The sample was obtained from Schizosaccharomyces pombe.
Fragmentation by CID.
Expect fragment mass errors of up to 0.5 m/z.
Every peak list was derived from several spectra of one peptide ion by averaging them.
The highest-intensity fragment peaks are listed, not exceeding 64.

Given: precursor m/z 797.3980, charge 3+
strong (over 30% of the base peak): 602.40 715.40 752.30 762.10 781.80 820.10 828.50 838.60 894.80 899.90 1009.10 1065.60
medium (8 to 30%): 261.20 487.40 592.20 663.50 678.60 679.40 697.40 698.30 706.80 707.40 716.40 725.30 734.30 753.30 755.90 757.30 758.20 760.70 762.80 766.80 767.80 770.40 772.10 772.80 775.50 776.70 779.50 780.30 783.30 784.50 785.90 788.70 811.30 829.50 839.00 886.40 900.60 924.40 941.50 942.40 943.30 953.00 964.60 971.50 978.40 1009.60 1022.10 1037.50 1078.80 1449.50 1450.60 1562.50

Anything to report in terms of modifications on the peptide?
Yes, carbamidomethylation on C6.

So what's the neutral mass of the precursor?
By the relation M = (m/z − 1.00728) × 3, M is 2389.172 Da.

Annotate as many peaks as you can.
y2 at 261.20, y4 at 487.40, y5 at 602.40, y6 at 715.40, y7 at 828.50, y8 at 941.50, y12²⁺ at 663.50, y13²⁺ at 706.80, y15²⁺ at 820.10, y16²⁺ at 899.90, y17²⁺ at 964.60, y18²⁺ at 1022.10, y19²⁺ at 1078.80, b5 at 592.20, b6 at 752.30, b8 at 978.40, b13 at 1449.50, b13²⁺ at 725.30, b14²⁺ at 781.80, b15²⁺ at 838.60, b16²⁺ at 894.80, b18²⁺ at 1009.10, b19²⁺ at 1065.60, y6-H2O at 697.40, b6-H2O at 734.30, b14-H2O²⁺ at 772.80, y6 13C at 716.40, b6 13C at 753.30, y7 13C at 829.50, b13 13C at 1450.60

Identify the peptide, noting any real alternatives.
SFIDEC(cam)PESPASEIIIDIINK, 0.99

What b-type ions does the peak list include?
b5, b6, b8, b13, b14, b15, b16, b18 and b19.

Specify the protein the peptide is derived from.
Cytosolic Fe-S cluster assembly factor nbp35 (nbp35, O94442), residues 288 to 308.

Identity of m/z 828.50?
The peak at m/z 828.50 is y7: the last 7 residues (IIDIINK), charge 1+.

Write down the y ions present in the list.
y2, y4, y5, y6, y7, y8, y12, y13, y15, y16, y17, y18 and y19.